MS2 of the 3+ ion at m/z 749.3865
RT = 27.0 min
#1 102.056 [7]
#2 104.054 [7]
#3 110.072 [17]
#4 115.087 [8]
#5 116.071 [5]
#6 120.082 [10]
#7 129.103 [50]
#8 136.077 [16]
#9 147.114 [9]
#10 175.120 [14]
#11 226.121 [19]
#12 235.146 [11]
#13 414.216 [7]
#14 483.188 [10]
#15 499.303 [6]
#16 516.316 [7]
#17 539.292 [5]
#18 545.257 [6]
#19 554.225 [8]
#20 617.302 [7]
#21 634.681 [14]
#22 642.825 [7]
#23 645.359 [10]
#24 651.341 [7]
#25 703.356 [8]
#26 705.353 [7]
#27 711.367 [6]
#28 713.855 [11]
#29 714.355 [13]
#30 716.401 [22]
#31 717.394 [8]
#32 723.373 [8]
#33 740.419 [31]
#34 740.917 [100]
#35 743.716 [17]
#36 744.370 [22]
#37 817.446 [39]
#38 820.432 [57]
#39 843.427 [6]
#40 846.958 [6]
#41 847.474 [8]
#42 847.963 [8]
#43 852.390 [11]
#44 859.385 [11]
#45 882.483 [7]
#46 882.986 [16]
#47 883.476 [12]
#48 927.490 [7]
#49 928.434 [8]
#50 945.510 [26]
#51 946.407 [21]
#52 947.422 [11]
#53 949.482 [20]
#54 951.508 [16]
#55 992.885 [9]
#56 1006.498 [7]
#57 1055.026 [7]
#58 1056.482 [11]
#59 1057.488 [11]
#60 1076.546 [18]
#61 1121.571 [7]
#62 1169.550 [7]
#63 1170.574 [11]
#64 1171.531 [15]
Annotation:
- imm. E, 102.056
- imm. H, 110.072
- imm. F, 120.082
- imm. Y, 136.077
- y1, 175.120
- b4, 483.188
- y9²⁺, 539.292
- b5, 554.225
- b13²⁺, 713.855
- b13²⁺ M+1, 714.355
- parent-NH3³⁺, 743.716
- y7, 820.432
- y15²⁺, 846.958
- b8, 852.390
- y16²⁺, 882.483
- y8, 949.482
- b10, 1056.482
- b10 M+1, 1057.488
Best hit: DTEHAANLFGLKEPGNIYTR (fairly high)
Mods: none
Mass error: +11.1 ppm
Share of listed intensity explained: 27%
Bonds covered: 8 of 19
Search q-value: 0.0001
Protein: O-succinylhomoserine sulfhydrylase (DEACI_1036, A0A8S0VW37)
Protein positions: 41-60
Observed mass: 2245.138 Da
Another precursor seems to contribute: IYHMAGADSPQMQTAEELVR (3+), giving b3 414.216, y4 516.316, b4 545.257, y5 645.359, y6 716.401, y7 817.446, b8 859.385, y8 945.510, y9 1076.546, b11 1171.531

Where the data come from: Taxonomy: Acididesulfobacillus acetoxydans. The sample: strain: DSM 29876; material: cells; medium: anoxic basal medium with glycerol and yeast extract; time: mid-exponential phase; treatment: sulfate as electron acceptor (20 mM sulfate). The enzyme used for digestion was trypsin. Instrument: Orbitrap Exploris 480, HCD.